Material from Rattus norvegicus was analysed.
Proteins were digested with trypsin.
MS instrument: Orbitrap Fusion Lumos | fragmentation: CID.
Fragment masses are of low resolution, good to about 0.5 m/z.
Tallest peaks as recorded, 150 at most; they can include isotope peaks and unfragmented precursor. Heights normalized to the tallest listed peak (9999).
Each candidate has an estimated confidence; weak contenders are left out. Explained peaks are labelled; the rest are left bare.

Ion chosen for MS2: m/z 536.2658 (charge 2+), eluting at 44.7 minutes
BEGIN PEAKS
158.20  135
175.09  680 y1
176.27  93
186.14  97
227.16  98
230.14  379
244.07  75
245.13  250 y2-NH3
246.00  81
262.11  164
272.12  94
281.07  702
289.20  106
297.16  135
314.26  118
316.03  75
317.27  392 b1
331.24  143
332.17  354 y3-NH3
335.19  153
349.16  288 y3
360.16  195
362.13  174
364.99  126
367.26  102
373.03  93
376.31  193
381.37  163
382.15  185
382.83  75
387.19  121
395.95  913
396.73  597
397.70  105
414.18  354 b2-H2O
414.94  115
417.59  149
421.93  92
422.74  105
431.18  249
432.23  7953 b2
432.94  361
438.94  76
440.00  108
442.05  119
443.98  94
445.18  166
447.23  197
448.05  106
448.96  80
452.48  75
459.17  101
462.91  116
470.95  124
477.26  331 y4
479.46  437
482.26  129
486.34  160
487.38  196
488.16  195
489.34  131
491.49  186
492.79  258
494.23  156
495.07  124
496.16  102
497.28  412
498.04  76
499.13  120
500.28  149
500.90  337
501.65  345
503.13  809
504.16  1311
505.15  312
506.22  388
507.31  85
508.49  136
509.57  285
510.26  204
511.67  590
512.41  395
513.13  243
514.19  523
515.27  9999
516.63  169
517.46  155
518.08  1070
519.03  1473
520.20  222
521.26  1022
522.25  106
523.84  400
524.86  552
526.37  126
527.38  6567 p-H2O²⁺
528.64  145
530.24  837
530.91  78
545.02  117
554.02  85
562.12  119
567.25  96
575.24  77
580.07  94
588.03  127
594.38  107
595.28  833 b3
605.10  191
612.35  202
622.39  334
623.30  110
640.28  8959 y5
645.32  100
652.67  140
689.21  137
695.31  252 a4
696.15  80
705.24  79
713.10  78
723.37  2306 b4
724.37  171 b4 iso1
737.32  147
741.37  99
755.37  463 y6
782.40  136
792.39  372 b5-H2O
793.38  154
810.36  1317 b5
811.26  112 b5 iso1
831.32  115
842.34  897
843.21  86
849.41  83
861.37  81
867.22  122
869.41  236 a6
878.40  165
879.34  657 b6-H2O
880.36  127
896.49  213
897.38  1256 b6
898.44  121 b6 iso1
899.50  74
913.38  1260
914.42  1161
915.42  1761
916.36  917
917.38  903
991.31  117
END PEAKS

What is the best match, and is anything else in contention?
[TMT6plex]-SDYQSSR
Certainty: 99%
Lower-ranked matches: none

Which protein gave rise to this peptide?
U8 snoRNA-decapping enzyme (Nudt16, G3V7P6), residues 116 to 122 (not unique: other genes encoding it, 1).

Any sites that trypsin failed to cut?
No.

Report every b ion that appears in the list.
b1, b2, b3, b4, b5 and b6.